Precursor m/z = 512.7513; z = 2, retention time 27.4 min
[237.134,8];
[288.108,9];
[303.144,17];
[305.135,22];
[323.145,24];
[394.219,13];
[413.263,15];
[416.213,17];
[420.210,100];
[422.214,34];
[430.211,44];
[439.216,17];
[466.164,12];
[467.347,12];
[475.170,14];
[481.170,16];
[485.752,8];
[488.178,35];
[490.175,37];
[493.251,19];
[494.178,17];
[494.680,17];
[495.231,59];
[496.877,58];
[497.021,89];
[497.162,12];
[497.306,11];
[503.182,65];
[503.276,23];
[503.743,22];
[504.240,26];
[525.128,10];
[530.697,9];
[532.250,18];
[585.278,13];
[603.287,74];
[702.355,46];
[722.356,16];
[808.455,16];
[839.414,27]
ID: GQHVATQHF
P(correct): 99%
Mods: none
Calculated mass: 1023.4886 Da
Backbone bonds with an ion: 6 of 8
Organism: Homo sapiens
Order not fixed by the main ion series: G1-Q2, T6-Q7
Ions assigned: 420.210: y7++; 603.287: y5; 702.355: y6; 430.211: b8++; 422.214: b4; 839.414: y7; 504.240: precursor-NH3++; 323.145: b3; 305.135: b3-H2O; 503.743: precursor-H2O++; 493.251: b5; 532.250: y4; 303.144: y2; 722.356: b7; 585.278: y5-H2O; 394.219: a4; 237.134: int. HV

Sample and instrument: Species of origin: Homo sapiens. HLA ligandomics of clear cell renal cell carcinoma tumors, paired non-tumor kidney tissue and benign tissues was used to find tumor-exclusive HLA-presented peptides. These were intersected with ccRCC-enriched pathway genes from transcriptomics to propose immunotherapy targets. Conditions of this sample: material: tumor tissue; clinical group: clear cell renal cell carcinoma; extract: HLA class I peptides (W6/32 immunoprecipitation). No protease was added before measurement. Note that the data were acquired on LTQ Orbitrap with CID fragmentation.